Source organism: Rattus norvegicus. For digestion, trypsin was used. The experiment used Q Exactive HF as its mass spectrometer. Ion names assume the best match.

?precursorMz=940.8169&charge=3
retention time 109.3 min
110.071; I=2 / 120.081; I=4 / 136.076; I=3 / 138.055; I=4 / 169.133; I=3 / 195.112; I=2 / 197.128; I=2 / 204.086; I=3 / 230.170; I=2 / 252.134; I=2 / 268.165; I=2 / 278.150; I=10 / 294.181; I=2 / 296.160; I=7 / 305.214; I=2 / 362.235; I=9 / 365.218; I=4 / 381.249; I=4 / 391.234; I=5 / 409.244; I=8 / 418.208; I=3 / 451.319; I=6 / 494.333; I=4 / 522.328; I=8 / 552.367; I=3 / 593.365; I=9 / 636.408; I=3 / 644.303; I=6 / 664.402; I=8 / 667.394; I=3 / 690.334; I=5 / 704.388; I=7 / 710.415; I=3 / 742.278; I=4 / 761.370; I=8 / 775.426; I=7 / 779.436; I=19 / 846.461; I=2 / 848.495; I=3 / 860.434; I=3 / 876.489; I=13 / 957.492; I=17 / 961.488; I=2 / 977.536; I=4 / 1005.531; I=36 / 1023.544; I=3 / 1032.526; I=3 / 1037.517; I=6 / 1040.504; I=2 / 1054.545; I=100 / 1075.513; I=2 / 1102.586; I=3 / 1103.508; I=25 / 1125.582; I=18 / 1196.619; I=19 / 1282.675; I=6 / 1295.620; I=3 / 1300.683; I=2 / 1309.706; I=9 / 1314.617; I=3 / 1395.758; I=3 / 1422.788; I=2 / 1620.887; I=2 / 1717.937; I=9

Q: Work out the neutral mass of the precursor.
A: Mass (neutral) 2819.429 Da, computed as (m/z − 1.00728) × 3.

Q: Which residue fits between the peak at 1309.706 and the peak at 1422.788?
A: Taking the difference yields 113.082, in agreement with leucine or isoleucine (L/I), residue mass 113.084.

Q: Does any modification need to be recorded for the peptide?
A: Yes; a TMTpro tag on the N-terminus, phosphorylation on S6 and carbamidomethylation on C22.

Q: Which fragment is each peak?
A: {"internal-PV-CO": 169.133, "internal-PP": 195.112, "internal-PV": 197.128, "internal-PPG": 252.134, "internal-PVA": 268.165, "internal-PPT-H2O": 278.150, "internal-PPV": 294.181, "internal-PPT": 296.160, "whole tag": 305.214, "b1": 362.235, "internal-APPV": 365.218, "internal-PPTL": 409.244, "internal-PPTLL": 522.328, "internal-PPTLLA": 593.365, "y7": 690.334, "b5": 710.415, "y8": 761.370, "b6-H3PO4": 779.436, "y9": 860.434, "b7-H3PO4": 876.489, "y10": 957.492, "b8-H3PO4": 1005.531, "y11-NH3": 1037.517, "y11": 1054.545, "a8": 1075.513, "b9-H3PO4": 1102.586, "b8": 1103.508, "y12": 1125.582, "y13": 1196.619, "b11-H3PO4": 1300.683, "y14": 1309.706, "y15": 1422.788, "y17": 1620.887, "y18": 1717.937}

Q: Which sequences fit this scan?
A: [TMTpro]-GPPPGS[Phospho]PEPPTLLAAPPVAGAC[Carbamidomethyl]LGGR, 99%

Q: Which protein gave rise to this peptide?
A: Microtubule crosslinking factor 1 (Mtcl1, A0A8I6AVZ7), residues 250 to 275.

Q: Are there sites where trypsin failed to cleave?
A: No, none.

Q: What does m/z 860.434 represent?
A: For m/z 860.434, the assignment is y9: the last 9 residues (VAGACLGGR), charge 1+.